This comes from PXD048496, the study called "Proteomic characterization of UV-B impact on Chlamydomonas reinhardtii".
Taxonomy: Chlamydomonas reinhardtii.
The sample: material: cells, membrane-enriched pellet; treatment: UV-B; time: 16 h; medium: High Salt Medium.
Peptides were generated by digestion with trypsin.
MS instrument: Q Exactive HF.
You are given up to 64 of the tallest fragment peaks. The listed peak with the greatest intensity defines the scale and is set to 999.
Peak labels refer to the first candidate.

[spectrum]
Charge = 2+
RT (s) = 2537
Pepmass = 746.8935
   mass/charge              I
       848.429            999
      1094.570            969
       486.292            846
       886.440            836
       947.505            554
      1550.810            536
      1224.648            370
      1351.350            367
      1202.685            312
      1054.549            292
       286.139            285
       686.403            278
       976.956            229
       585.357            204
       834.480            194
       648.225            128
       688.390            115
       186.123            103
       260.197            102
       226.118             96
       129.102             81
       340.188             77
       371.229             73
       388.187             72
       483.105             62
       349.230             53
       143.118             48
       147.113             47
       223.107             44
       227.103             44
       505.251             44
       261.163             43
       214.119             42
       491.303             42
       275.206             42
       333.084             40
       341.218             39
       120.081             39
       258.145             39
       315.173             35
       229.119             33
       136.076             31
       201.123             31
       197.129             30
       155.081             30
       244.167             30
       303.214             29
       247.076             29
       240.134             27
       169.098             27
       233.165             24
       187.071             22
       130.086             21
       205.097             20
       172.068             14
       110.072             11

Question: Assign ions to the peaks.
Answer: 120.08 imm(F), 129.10 y1-H2O, 130.09 y1-NH3, 143.12 a2, 147.11 y1, 258.15 a3, 275.21 y2, 286.14 b3, 333.08 int C(cam)GD, 688.39 y6, 848.43 y7, 947.51 y8, 1094.57 y9

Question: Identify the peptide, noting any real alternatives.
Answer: GLDLFVC(cam)GDQIKK
Estimated probability: 0.99
Other contenders: none in contention

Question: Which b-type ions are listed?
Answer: b3.

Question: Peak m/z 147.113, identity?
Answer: Ion y1 is the peak at m/z 147.113: the last residue (K), charge 1+.